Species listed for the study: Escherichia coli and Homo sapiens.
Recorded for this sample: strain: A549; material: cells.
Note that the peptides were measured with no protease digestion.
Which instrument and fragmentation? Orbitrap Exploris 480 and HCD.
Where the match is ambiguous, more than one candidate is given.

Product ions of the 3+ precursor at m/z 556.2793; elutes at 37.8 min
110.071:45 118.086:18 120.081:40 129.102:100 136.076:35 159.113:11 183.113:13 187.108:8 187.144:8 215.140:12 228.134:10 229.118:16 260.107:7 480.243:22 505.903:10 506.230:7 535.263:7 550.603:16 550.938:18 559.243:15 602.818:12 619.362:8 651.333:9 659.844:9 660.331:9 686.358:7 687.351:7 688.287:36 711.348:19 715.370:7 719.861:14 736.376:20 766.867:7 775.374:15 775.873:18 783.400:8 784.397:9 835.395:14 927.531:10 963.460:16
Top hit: SDRAEEFKKLNCQV (prob. 99%)
Elemental formula: C70H115N21O24S
Calculated mass: 1665.8145 Da
Explained intensity: 42%
Backbone bonds with an ion: 7 of 13
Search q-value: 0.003
Organism: Homo sapiens
Measured neutral mass: 1665.816 Da
Residues whose order the peaks leave open: S1-E5, F7-K8, K9-L10
Marked peaks: 118.086 y1, 120.081 imm(F), 228.134 y2-H2O, 229.118 y2-NH3, 550.603 precursor-NH3+++, 550.938 precursor-NH3+++ 13C, 559.243 b5, 602.818 b10++, 651.333 b11-NH3++, 659.844 b11++, 687.351 y6-NH3, 688.287 b6, 711.348 b12++, 766.867 b13-NH3++, 775.374 b13++, 775.873 b13++ 13C, 963.460 b8